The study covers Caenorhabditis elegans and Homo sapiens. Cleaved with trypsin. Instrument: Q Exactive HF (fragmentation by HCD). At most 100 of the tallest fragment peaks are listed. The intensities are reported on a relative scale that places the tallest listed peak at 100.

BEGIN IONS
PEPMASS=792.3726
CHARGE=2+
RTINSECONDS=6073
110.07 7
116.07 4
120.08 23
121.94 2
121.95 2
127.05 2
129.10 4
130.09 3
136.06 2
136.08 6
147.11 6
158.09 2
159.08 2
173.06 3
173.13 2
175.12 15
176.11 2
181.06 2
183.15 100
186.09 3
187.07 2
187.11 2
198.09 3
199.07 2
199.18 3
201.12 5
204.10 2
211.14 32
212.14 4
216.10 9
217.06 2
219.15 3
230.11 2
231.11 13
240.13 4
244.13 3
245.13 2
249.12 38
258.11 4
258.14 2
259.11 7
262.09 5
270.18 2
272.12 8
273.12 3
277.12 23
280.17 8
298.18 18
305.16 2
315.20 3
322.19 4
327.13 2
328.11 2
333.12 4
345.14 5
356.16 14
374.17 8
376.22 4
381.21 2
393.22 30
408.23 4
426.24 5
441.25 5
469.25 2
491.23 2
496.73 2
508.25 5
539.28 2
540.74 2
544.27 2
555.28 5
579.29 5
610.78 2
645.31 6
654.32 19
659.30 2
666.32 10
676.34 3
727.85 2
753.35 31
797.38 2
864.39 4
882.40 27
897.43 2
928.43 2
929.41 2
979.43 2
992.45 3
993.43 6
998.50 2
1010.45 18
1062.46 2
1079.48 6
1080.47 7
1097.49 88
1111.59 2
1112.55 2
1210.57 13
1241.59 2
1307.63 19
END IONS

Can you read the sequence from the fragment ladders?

The 2+ precursor at m/z 792.3726 corresponds to a neutral mass of 1582.731 Da.

We read the y series from the C-terminus, starting from water plus a proton (19.018):
y1 175.12: +156.10 = R
y2 322.19: +147.07 = F
y3 393.22: +71.03 = A
y4 508.25: +115.03 = D
y5 579.29: +71.04 = A
y6 666.32: +87.03 = S
y7 753.35: +87.03 = S
y8 882.40: +129.05 = E
y9 1010.45: +128.05 = Q
y10 1097.49: +87.04 = S
y11 1210.57: +113.08 = L/I
y12 1307.63: +97.06 = P
Remainder from the last y ion to MH+: 276.11 = maybe E + F; order not shown

The b series is read from the N-terminus and starts from a proton (1.007):
b2 277.12: +276.11 = maybe E + F; order not shown
b3 374.17: +97.05 = P

That gives <gap 276.11>PLSQESSADAFR; these steps do not settle the rest. L = Leu or Ile.

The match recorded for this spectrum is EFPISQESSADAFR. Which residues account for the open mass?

276.11: EF, 276.111 by calculation
Calculated mass 1582.726 Da; observed 1582.731 Da.

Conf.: 99%
Fragment annotation: int(PI-CO) 183.15 | y10 1097.49 | a2 249.12 | int(PI) 211.14 | y7 753.35 | y3 393.22 | y8 882.40 | b2 277.12 | imm(F) 120.08 | y12²⁺ 654.32 | y12 1307.63 | int(PIS) 298.18 | y9 1010.45 | y1 175.12 | b3-H2O 356.16 | y11 1210.57 | y6 666.32 | int(SQ) 216.10 | b3 374.17 | int(PIS-H2O) 280.17 | y10-NH3 1080.47 | b2-H2O 259.11 | y12-H2O²⁺ 645.31 | y9-NH3 993.43 | y10-H2O 1079.48 | y5 579.29 | int(PISQE) 555.28 | int(SQE) 345.14 | int(PISQ) 426.24 | int(IS) 201.12 | y4 508.25 | y2 322.19 | y8-H2O 864.39 | int(QE) 258.11 | y9-H2O 992.45 | int(SQ-H2O) 198.09 | int(FP) 245.13 | y1-NH3 158.09 | int(QE-CO) 230.11 | int(IS-CO) 173.13 | int(SA) 159.08 | y10-NH3²⁺ 540.74 | int(AD) 187.07 | b4-H2O 469.25 | y9-H2O²⁺ 496.73 | y2-NH3 305.16 | int(SQE-H2O) 327.13 | y13²⁺ 727.85 | y4-NH3 491.23